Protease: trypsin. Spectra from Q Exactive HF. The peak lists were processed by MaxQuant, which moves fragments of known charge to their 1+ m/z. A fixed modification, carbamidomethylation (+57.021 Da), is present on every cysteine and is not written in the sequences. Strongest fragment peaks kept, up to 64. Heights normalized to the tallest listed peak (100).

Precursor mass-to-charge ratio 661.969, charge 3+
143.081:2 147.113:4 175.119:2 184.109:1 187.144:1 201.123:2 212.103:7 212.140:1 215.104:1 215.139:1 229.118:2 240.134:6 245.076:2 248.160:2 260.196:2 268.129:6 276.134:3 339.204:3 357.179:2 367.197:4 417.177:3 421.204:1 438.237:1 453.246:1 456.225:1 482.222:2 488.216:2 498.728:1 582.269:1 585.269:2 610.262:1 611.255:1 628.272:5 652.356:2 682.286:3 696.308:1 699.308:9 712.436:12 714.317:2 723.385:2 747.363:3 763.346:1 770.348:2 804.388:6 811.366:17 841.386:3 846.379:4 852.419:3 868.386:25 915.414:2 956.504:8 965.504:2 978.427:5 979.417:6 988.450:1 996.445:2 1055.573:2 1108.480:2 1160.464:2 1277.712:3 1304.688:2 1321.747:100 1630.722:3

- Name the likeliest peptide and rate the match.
  - AAPNPFGDAFQGPEM[Oxidation]W[Trp->Kynurenin]TK [highly likely, 90%]

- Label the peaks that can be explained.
    143.081 b_2
  147.113 y_1
  212.140 a_3
  240.134 b_3
  248.160 y_2
  417.177 int(PFGD)
  421.204 y_3-17
  438.237 y_3
  456.225 int(PNPF)
  488.216 int(PFGDA)
  498.728 y_8^2+
  585.269 y_4
  628.272 int(PNPFGD)
  696.308 y_5-18
  714.317 y_5
  747.363 y_6-64
  770.348 b_8
  804.388 y_7-64
  811.366 y_6
  841.386 b_9
  868.386 y_7
  978.427 y_8-18
  979.417 y_8-17
  988.450 b_10
  996.445 y_8
  1630.722 y_14

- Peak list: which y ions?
  y1, y2, y3, y4, y5, y6, y7, y8 and y14.

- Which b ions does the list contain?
  b2, b3, b8, b9 and b10.